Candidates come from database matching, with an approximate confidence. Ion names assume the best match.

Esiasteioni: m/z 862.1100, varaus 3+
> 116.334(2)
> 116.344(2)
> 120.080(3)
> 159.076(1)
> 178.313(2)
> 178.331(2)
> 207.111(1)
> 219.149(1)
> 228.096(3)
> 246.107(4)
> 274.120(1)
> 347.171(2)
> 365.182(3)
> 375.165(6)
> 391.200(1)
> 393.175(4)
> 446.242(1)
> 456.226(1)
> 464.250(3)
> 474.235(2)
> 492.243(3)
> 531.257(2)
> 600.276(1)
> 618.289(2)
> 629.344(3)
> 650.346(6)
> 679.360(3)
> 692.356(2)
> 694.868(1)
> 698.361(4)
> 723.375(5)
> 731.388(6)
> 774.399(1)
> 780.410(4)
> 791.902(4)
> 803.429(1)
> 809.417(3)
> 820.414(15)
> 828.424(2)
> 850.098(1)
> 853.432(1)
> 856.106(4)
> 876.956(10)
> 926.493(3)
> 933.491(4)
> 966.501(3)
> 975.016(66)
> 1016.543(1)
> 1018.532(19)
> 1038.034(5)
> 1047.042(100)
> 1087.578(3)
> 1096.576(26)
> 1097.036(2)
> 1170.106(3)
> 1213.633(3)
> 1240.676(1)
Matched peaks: 933.491 -> y9 | 629.344 -> y12++ +PAR | 694.868 -> y13++ +M | 723.375 -> y14++ +G | 791.902 -> y15++ +H | 820.414 -> y16++ +G | 876.956 -> y17++ +L | 926.493 -> y18++ +V | 975.016 -> y19++ +P | 1018.532 -> y20++ +S | 1047.042 -> y21++ +G | 1096.576 -> y22++ +V | 1170.106 -> y23++ +F | 780.410 -> y23+++ | 1213.633 -> y24++ +S | 809.417 -> y24+++ | 828.424 -> y25+++ +G | 159.076 -> b2 +TG | 246.107 -> b3 +S | 393.175 -> b4 +F | 492.243 -> b5 +V | 966.501 -> y19-NH3++ | 1038.034 -> y21-H2O++ | 1087.578 -> y22-H2O++ | 228.096 -> b3-H2O | 375.165 -> b4-H2O | 474.235 -> b5-H2O | 531.257 -> b6-H2O | 618.289 -> b7-H2O | 365.182 -> a4 | 464.250 -> a5 | 856.106 -> precursor-H2O+++ | 391.200 -> internal GSFV | 120.080 -> imm(F)
Proposed peptides:
  TGSFVGSPVLGHGMPARPPPQQGGPR [99%]
PTMs: none; Matched intensity: 87%; Bond coverage: 15 of 25; Residues whose order the peaks leave open: P15-R17, P18-R26

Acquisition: Organisms in this study: Yarrowia lipolytica and Rhodotorula toruloides. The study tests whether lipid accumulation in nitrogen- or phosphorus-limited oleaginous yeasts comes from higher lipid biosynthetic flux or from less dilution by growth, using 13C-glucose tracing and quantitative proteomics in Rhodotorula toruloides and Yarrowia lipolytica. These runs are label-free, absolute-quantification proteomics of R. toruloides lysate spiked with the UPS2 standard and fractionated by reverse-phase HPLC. Conditions of this sample: strain: IFO0880; material: cells; method: label-free data-dependent acquisition, Orbitrap Fusion Lumos. Digestion protease: trypsin. Fragmentation was done with HCD.